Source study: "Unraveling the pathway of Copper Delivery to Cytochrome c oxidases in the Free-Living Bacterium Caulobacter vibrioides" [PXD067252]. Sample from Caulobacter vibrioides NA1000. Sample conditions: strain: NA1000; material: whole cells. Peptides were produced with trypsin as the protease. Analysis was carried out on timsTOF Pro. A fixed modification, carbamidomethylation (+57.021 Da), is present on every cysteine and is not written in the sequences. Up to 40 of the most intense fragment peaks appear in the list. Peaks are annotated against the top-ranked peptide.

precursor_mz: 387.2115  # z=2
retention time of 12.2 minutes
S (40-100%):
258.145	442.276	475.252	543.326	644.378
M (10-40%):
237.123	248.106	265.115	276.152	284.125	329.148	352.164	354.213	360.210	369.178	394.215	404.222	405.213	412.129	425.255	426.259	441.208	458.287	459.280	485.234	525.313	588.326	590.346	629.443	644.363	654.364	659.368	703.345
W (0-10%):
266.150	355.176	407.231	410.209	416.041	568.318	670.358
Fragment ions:
* 276.152 = y2 +EK
* 404.222 = y3 +Q
* 475.252 = y4 +A
* 588.326 = y5 +L
* 659.368 = y6 +A
* 258.145 = y2-H2O
Peptide matches: {"NALAQEK": 0.95}
Modifications: none; Formula: C32H56N10O12; Calculated mass: 772.4079 Da; Share of listed intensity explained: 25%; Backbone bonds with an ion: 5 of 6; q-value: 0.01; Protein: Signal recognition particle receptor FtsY (ftsY, A0A0H3CEE0); Species: Caulobacter vibrioides; Observed mass: 772.408 Da